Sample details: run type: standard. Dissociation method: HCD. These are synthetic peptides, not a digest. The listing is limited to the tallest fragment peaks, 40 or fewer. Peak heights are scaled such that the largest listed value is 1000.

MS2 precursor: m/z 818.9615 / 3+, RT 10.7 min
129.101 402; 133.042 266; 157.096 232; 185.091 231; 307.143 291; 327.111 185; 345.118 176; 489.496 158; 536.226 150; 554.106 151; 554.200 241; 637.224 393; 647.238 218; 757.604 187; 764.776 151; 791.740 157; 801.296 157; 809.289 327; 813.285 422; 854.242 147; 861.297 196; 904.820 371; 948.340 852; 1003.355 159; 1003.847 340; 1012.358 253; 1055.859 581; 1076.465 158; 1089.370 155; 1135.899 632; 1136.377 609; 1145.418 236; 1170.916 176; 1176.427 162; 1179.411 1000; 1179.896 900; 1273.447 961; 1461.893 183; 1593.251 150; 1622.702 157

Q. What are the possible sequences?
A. PSC(cam)SQSSC(cam)C(cam)KPC(cam)C(cam)SQSSC(cam)C(cam)K 99%

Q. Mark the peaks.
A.
y1-18 129.101
immonium C(cam) 133.042
a2 157.096
b2 185.091
y2 307.143
b3-18 327.111
b3 345.118
y4 554.200
y10^2+ 637.224
b6 647.238
prec-17^3+ 813.285
y13^2+ 861.297
y14^2+ 904.820
y15^2+ 948.340
y16-18^2+ 1003.355
y16-17^2+ 1003.847
y16^2+ 1012.358
y18^2+ 1135.899
y19-17^2+ 1170.916
y19^2+ 1179.411
y10 1273.447

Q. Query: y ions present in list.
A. y2, y4, y10, y13, y14, y15, y16, y18 and y19.

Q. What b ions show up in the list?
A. b2, b3 and b6.

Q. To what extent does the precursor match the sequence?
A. The m/z should be 818.9612 in theory, so the error is +0.3 ppm.

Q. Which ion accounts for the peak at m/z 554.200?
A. Peak at m/z 554.200, assigned y4: the last 4 residues (SCCK), charge 1+.